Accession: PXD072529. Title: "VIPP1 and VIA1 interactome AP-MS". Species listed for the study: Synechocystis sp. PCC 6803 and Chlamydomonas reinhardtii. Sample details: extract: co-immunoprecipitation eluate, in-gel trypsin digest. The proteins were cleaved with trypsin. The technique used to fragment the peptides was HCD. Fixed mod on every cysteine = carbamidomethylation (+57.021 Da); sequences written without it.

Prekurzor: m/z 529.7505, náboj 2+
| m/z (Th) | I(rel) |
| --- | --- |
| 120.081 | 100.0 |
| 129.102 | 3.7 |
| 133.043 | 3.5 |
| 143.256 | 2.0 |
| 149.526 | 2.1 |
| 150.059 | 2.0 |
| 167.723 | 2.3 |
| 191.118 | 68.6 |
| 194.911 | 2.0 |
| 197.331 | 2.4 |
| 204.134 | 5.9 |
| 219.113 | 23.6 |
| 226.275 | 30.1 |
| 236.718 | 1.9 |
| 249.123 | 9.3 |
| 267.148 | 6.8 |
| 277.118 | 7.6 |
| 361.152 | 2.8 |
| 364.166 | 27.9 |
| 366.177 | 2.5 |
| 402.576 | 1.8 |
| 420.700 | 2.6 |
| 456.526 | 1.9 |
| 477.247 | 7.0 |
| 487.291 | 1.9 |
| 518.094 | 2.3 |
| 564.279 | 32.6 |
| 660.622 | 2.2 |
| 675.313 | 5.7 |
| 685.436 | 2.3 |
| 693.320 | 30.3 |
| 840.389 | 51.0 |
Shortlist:
* AFFESLCGK, probability 99%
Molecular formula: C48H71N11O14S
Calculated mass: 1057.4903 Da
Intensity explained: 86%
Order not shown by the fragments: A1-F2, G8-K9
Fragment annotation: 204.134 y2, 364.166 y3, 477.247 y4, 564.279 y5, 693.320 y6, 840.389 y7, 420.700 y7^2, 219.113 b2, 366.177 b3, 129.102 y1-18, 675.313 y6-18, 191.118 a2, 249.123 internal-FE-28, 277.118 internal-FE, 361.152 internal-SLC, 120.081 immonium F, 133.043 immonium C(cam)